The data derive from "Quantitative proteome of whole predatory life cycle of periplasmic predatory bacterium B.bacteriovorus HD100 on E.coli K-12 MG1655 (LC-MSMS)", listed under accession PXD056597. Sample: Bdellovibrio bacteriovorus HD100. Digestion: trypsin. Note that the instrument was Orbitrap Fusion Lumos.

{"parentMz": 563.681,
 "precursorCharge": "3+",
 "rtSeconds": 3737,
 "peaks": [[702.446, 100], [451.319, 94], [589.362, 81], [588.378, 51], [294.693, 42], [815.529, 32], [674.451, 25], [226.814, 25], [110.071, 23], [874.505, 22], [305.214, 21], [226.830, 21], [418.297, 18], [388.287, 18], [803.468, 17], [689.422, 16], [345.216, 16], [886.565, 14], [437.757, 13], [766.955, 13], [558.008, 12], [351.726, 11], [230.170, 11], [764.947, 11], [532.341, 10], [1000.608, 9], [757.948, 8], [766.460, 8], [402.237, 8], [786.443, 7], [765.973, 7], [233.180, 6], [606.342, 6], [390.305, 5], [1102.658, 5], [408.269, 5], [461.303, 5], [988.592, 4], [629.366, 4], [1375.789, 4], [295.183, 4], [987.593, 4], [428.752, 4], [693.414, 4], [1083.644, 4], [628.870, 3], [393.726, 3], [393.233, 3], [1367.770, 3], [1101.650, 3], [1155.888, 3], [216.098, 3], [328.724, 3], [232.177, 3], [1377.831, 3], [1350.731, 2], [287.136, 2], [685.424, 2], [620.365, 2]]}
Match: [TMTpro]-LNGLIANTHK[TMTpro] - confident, 99%
Elemental formula: C63[13C]14H131N17[15N]4O20; Theoretical neutral mass: 1688.0230 Da; Share of listed intensity explained: 77%; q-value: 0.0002; Protein: Isoleucine--tRNA ligase (ileS, Q6MKX0); Position in protein: 696-705; Neutral mass: 1688.021 Da; Order not fixed by the main ion series: none
Matched peaks: b4+ (702.446), y1+ (451.319), b3+ (589.362), y2+ (588.378), y2++ (294.693), b5+ (815.529), a4+ (674.451), imm(H) (110.071), y5+ (874.505), intact tag (305.214), b1+ (418.297), y4+ (803.468), y3+ (689.422), y3++ (345.216), b6+ (886.565), y5++ (437.757), precursor-NH3+++ (558.008), b2+ (532.341), b7+ (1000.608), y4++ (402.237), y4-NH3+ (786.443), a1+ (390.305), y6+ isotope (988.592), y6+ (987.593), y5-H2O++ (428.752), b8-H2O+ (1083.644), y4-NH3++ (393.726), y4-H2O++ (393.233), b8+ (1101.650), int(NT) (216.098), int(ANT) (287.136), b4-NH3+ (685.424)